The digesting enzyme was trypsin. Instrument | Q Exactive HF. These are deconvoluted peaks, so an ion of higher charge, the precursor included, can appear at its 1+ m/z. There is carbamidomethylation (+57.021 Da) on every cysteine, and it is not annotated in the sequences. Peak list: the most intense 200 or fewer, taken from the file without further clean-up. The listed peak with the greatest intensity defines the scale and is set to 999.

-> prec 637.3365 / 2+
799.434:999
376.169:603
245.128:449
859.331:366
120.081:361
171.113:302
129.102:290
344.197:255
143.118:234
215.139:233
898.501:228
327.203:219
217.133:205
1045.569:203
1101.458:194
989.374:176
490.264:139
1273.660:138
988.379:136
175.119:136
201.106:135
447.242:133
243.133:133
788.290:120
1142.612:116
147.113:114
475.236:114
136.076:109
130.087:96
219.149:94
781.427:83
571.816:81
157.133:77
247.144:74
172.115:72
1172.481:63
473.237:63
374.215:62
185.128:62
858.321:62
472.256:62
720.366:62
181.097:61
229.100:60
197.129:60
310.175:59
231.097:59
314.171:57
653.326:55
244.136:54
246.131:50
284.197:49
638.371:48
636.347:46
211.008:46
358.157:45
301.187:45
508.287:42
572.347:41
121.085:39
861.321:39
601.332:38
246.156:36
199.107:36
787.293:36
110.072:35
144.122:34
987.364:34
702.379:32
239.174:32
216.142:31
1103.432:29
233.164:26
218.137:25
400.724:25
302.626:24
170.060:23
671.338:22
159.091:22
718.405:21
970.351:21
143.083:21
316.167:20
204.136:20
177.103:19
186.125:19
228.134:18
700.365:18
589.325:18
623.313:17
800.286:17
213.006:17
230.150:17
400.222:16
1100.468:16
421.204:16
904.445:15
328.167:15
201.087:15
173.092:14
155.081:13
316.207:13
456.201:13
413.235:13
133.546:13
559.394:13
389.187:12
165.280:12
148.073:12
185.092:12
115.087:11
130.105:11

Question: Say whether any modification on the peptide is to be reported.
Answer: No modifications to list.

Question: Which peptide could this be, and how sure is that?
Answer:
  MPFVPTKYYK [0.99]

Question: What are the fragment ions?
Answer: 799.434 y6, 376.169 b3, 120.081 imm F, 129.102 y1-H2O, 344.197 int(PFV), 898.501 y7, 327.203 int(PTK), 1045.569 y8, 490.264 int(PTKY), 1273.660 parent, 201.106 a2, 447.242 a4, 1142.612 y9, 147.113 y1, 475.236 b4, 136.076 imm Y, 130.087 y1-NH3, 781.427 y6-H2O, 571.816 y9^2, 473.237 y3, 229.100 b2, 310.175 y2, 653.326 int(PTKYY), 358.157 b3-H2O, 121.085 imm F M+1, 601.332 y4, 702.379 y5, 400.222 y6^2, 130.105 y1-H2O M+1

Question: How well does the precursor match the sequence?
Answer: Theoretical m/z 637.3361; mass error +0.6 ppm.

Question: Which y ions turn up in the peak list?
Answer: y1, y2, y3, y4, y5, y6, y7, y8 and y9.

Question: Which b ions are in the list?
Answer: b2, b3 and b4.

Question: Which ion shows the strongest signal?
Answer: mz=799.434; ion=y6; description=the last 6 residues (PTKYYK), charge 1+